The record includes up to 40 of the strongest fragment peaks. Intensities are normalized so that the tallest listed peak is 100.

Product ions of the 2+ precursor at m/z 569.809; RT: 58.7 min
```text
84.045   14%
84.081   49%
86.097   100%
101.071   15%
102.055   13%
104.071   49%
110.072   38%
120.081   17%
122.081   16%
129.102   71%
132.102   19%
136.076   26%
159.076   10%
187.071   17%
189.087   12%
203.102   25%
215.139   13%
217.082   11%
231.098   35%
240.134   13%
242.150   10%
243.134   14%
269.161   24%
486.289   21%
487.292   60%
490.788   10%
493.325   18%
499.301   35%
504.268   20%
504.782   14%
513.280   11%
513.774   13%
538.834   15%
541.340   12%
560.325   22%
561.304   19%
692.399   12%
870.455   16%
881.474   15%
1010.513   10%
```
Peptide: KEIEQELHL [secure]
Elemental formula: C50H83N13O17; Theoretical neutral mass: 1137.6030 Da; Species: Homo sapiens; Order not fixed by the main ion series: I3-L7
Peak annotations: 84.05 = imm(E-H2O), 84.08 = imm(K-NH3), 86.10 = imm(L/I), 101.07 = imm(Q), 102.06 = imm(E), 110.07 = imm(H), 132.10 = y1, 240.13 = b2-H2O, 269.16 = y2, 870.46 = b7, 881.47 = y7, 1010.51 = y8

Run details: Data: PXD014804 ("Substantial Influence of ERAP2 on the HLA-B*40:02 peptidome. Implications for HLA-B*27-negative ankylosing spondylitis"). The sample is from Homo sapiens. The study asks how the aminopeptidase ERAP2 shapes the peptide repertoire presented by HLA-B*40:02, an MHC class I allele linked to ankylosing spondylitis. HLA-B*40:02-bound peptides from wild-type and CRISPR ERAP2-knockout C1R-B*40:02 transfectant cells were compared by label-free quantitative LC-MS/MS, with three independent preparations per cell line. Sample conditions: strain: HMy2.C1R transfected with HLA-B*40:02; material: B lymphoblastoid cells; extract: HLA class I-bound peptides (W6/32 immunoaffinity, acid elution). Which protease was used? None; the peptides were measured undigested. The fragmentation method was HCD, and the measurements were made on Q Exactive.